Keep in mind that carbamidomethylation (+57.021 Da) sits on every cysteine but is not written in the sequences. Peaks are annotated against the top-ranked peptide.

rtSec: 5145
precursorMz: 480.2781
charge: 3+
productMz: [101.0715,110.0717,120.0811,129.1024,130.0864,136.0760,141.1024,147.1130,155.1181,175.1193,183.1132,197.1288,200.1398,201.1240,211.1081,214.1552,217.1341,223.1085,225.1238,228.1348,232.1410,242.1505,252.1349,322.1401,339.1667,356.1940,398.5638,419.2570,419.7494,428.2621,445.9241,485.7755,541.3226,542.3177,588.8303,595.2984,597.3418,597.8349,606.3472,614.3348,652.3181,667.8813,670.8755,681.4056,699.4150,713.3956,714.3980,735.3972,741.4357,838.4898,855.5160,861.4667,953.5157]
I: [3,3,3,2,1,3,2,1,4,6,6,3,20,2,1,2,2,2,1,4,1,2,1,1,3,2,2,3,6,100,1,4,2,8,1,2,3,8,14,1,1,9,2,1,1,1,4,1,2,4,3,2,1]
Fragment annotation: 101.0715 (Q immonium) | 175.1193 (y1) | 183.1132 (internal SI-H2O) | 200.1398 (a2) | 201.1240 (internal SI) | 211.1081 (b2-NH3) | 214.1552 (internal LQ-CO) | 228.1348 (b2) | 242.1505 (internal LQ) | 339.1667 (b3-NH3) | 356.1940 (b3) | 419.2570 (y7-H2O 2+) | 419.7494 (y7-NH3 2+) | 428.2621 (y7 2+) | 485.7755 (y8 2+) | 541.3226 (y4-NH3) | 542.3177 (y9 2+) | 597.3418 (y10-H2O 2+) | 597.8349 (y10-NH3 2+) | 606.3472 (y10 2+) | 681.4056 (internal PSIQRV) | 741.4357 (y6-NH3) | 838.4898 (y7-NH3) | 855.5160 (y7) | 953.5157 (y8-NH3)
Likeliest peptide: NLQIDPSIQRVR
Conf.: good, 90%
Modified residues: none | Calculated monoisotopic mass: 1437.8052 Da | Precursor error: +5.0 ppm | Stretches of unproven order: N1-L2, P6-V11

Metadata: Derived from Homo sapiens. Dissociation method: HCD.